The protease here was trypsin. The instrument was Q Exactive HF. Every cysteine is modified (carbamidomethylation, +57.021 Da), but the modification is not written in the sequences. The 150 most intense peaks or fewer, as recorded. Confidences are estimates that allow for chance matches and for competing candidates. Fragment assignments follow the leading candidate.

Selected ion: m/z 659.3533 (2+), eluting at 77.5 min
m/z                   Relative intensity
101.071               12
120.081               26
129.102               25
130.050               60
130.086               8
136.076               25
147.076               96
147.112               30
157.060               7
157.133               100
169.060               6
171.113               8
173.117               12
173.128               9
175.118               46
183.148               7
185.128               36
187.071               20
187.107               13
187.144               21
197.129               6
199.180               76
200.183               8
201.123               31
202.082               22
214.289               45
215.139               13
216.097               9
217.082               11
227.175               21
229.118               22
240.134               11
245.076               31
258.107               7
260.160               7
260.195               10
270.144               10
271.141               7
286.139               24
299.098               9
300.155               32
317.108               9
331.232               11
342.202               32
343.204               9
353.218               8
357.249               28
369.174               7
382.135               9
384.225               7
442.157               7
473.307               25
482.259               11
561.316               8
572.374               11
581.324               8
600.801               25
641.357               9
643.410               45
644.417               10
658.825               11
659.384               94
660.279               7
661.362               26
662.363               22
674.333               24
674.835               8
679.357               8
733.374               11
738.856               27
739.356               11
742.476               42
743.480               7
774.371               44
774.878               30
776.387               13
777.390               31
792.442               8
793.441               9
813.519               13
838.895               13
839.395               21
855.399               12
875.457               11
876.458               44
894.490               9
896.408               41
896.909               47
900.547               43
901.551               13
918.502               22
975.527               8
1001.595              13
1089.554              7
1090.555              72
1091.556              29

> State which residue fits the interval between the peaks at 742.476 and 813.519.
A residue mass of 71.037, that of alanine (A), matches the observed gap of 71.043.

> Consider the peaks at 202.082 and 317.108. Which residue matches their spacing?
The spacing of 115.026 matches aspartate (D), whose residue mass is 115.027.

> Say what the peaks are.
147.112 -> y1 +K, 260.195 -> y2 +L, 331.232 -> y3 +A, 473.307 -> y5 +AA, 572.374 -> y6 +V, 643.410 -> y7 +A, 742.476 -> y8 +V, 813.519 -> y9 +A, 900.547 -> y10 +S, 1001.595 -> y11 +T, 202.082 -> b3 +GGS, 317.108 -> b4 +D, 129.102 -> y1-H2O, 130.086 -> y1-NH3, 299.098 -> b4-H2O, 644.417 -> y7 isotope, 743.480 -> y8 isotope, 901.551 -> y10 isotope

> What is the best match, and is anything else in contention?
#1 GGSDTSAVAVAAALK - 99%

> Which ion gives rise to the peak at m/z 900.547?
m/z 900.547 is labelled y10, which refers to the last 10 residues (SAVAVAAALK), charge 1+.